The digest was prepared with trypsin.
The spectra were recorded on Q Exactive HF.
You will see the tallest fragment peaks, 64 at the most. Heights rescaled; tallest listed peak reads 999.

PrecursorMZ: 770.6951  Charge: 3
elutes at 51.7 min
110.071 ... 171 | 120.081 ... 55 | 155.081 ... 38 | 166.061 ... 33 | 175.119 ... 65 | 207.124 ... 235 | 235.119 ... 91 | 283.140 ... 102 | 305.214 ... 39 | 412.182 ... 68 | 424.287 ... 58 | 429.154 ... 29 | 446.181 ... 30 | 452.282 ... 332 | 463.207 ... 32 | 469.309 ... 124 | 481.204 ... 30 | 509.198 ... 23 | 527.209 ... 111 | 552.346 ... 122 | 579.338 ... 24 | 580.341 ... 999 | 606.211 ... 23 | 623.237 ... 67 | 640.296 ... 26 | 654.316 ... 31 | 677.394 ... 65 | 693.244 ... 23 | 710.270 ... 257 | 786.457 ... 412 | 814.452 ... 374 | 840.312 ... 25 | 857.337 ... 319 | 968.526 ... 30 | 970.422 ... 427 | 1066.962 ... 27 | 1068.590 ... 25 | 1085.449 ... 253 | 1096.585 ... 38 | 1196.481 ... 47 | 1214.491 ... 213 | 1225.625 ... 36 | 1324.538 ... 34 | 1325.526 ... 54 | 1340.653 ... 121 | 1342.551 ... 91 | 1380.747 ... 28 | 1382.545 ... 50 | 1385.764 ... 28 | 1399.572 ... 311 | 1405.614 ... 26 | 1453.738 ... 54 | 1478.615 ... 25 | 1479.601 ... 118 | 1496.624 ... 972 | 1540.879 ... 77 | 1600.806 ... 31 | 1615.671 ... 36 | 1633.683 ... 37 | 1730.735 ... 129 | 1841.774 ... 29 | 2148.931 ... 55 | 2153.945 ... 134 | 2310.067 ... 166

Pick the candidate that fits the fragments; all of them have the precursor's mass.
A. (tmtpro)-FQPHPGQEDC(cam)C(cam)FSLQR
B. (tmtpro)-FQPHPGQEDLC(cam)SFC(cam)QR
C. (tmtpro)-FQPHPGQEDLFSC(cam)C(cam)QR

C
Ion matches (b and y): 17 for A, 20 for B and 23 for C.

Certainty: very strong, 99%
Annotated peaks: b2 580.341; y12 1496.624; y7 970.422; a4 786.457; b4 814.452; b1 452.282; y6 857.337; y11 1399.572; y5 710.270; y8 1085.449; int. PH-CO 207.124; y9 1214.491; immonium H 110.071; p 2310.067; y14 1730.735; a2 552.346; b9 1340.653; y12-NH3 1479.601; int. PGQED 527.209; int. PGQ 283.140; y10 1342.551; int. PH 235.119; int. PGQE 412.182; y4 623.237; y1 175.119; b3 677.394; a1 424.287; immonium F 120.081; b10 1453.738; y10-NH3 1325.526; y11-NH3 1382.545; y9-H2O 1196.481; tag ion 305.214; int. PG 155.081; b7 1096.585; y13 1633.683; y13-H2O 1615.671; b8 1225.625; y10-H2O 1324.538; y3 463.207; b11 1600.806; b6 968.526; y3-NH3 446.181; y15-NH3 1841.774; int. PGQEDL 640.296; y12-H2O 1478.615; a7 1068.590; y6-NH3 840.312; y5-NH3 693.244; y4-NH3 606.211